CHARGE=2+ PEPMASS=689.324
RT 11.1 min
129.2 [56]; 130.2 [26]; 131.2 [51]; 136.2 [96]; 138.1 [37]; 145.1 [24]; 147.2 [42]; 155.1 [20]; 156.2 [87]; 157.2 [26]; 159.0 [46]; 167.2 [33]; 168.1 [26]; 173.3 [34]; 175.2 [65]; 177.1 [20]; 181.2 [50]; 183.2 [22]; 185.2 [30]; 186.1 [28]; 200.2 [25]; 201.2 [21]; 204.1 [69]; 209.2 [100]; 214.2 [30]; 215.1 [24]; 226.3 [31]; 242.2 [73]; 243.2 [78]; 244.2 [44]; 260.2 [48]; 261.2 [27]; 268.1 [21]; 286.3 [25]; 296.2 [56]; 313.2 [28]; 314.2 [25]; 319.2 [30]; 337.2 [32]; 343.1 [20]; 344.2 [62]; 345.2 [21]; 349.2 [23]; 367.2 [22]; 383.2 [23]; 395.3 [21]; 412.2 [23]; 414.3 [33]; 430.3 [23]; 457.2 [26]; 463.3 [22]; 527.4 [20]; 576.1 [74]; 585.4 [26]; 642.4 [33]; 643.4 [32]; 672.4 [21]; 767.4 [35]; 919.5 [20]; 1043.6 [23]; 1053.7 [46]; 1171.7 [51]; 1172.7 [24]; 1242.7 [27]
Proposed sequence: SATAQNYGQITSH - 0.99
Formula: C57H88N18O22
Theoretical neutral mass: 1376.6321 Da
Intensity explained: 30%
Bond coverage: 9 of 12
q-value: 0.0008
Species: Apis mellifera
Stretches of unproven order: S1-A2, A4-Q5, N6-Y7
Fragment annotation:
ion	m/z
y(1)	156.2
y(2)	243.2
y(3)	344.2
y(4)	457.2
y(5)	585.4
y(6)	642.4
y(8)	919.5
b(2)	159.0
b(3)	260.2
y(1)-H2O	138.1
b(3)-H2O	242.2
b(4)-H2O	313.2
a(2)	131.2
immonium Y	136.2

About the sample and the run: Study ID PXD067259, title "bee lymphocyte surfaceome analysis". Sampled organism(s): Apis mellifera. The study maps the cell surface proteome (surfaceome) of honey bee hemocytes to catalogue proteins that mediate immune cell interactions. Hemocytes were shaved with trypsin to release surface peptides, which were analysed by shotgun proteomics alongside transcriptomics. The sample: material: hemocytes; extract: cell-surface tryptic shaving peptides. Digest: trypsin. Run on Orbitrap Exploris 240, fragmented with HCD. Expect fragment mass errors of up to 0.5 m/z.